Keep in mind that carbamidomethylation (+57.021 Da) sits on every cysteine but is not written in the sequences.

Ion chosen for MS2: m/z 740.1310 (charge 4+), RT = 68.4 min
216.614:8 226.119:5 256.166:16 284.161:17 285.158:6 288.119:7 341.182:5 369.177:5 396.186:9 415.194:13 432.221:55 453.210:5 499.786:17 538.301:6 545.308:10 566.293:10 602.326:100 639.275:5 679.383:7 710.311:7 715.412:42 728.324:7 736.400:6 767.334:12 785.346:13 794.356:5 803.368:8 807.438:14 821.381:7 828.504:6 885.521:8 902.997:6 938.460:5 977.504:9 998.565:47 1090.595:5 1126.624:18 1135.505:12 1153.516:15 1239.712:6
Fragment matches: {"432.221": "y4", "216.614": "y4(2+)", "545.308": "y5", "602.326": "y6", "715.412": "y7", "828.504": "y8", "885.521": "y9", "998.565": "y10", "499.786": "y10(2+)", "1126.624": "y12", "1239.712": "y13", "902.997": "y19(2+)", "728.324": "b9", "785.346": "b10", "1153.516": "b14", "415.194": "y4-NH3", "639.275": "b8-H2O", "710.311": "b9-H2O", "767.334": "b10-H2O", "1135.505": "b14-H2O", "226.119": "int(PQ)", "284.161": "int(P(ox)GI)", "341.182": "int(GLP(ox)G)", "369.177": "int(PP(ox)GT)", "396.186": "int(P(ox)GPQ)", "453.210": "int(P(ox)GPQG)", "566.293": "int(P(ox)GPQGL)"}
Top hit: GPSGEAGTAGPP(ox)GTP(ox)GPQGLLGAP(ox)GILGLP(ox)GSR
Assignment confidence: very low, 35%
Measured neutral mass: 2956.495 Da

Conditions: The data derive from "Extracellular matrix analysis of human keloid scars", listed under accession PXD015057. The sample was sourced from Homo sapiens. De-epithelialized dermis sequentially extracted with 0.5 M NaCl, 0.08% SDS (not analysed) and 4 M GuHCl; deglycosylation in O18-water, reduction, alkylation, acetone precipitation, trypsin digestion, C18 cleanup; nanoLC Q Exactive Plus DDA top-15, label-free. Experimental condition: material: dermis (de-epithelialized skin); extract: 4 M guanidine hydrochloride (integral ECM fraction). Proteins were digested with trypsin.